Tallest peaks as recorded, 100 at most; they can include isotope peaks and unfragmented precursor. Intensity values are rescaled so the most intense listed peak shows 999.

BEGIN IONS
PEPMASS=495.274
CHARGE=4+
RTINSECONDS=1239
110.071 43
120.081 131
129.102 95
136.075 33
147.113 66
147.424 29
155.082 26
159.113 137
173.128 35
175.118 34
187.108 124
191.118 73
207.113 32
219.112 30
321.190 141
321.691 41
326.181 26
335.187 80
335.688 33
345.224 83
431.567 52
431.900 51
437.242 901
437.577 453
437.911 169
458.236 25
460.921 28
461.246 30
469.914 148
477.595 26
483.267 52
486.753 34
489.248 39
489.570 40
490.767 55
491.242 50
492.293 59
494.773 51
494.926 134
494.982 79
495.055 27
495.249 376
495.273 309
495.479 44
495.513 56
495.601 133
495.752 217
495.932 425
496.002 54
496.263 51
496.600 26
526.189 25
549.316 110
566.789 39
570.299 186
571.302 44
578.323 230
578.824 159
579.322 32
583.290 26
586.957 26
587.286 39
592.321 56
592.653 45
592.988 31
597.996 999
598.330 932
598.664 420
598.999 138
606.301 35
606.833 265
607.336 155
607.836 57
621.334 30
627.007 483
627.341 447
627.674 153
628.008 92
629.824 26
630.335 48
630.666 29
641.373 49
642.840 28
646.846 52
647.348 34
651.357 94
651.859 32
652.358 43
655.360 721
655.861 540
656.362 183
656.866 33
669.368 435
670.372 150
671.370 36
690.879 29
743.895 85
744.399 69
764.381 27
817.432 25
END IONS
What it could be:
1. VSPRSAAPGPRPQQGFVAR - 0.99
Calculated monoisotopic mass: 1977.0657 Da
Bonds covered: 11 of 18
Order not fixed by the main ion series: P3-A6, P10-Q13, V17-A18
Identified fragments:
120.081	imm. F
155.082	int(PG)
159.113	a2
175.118	y1
187.108	b2
326.181	b7-18^2
335.187	b7^2
335.688	b7^2 iso1
345.224	y3
437.242	y12^3
437.577	y12^3 iso1
437.911	y12^3 iso2
460.921	y13^3
483.267	int(PRSAA)
490.767	prec-18^4
492.293	y4
495.273	prec^4
549.316	y5
578.323	y10^2
578.824	y10^2 iso1
579.322	y10^2 iso2
597.996	y17^3
598.330	y17^3 iso1
598.664	y17^3 iso2
598.999	y17^3 iso3
606.833	y11^2
607.336	int(PRPQQ)
627.007	y18^3
627.341	y18^3 iso1
627.674	y18^3 iso2
628.008	y18^3 iso3
641.373	a7
642.840	b13-17^2
646.846	y12-17^2
647.348	y12-17^2 iso1
651.357	b13^2
651.859	b13^2 iso1
652.358	b13^2 iso2
655.360	y12^2
655.861	y12^2 iso1
656.362	y12^2 iso2
656.866	y12^2 iso3
669.368	b7
670.372	b7 iso1
671.370	b7 iso2
690.879	y13^2
743.895	b15^2
744.399	b15^2 iso1
817.432	b16^2

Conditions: Recorded for this sample: run type: standard. The spectra were recorded with HCD fragmentation. The sample consists of synthetic peptides.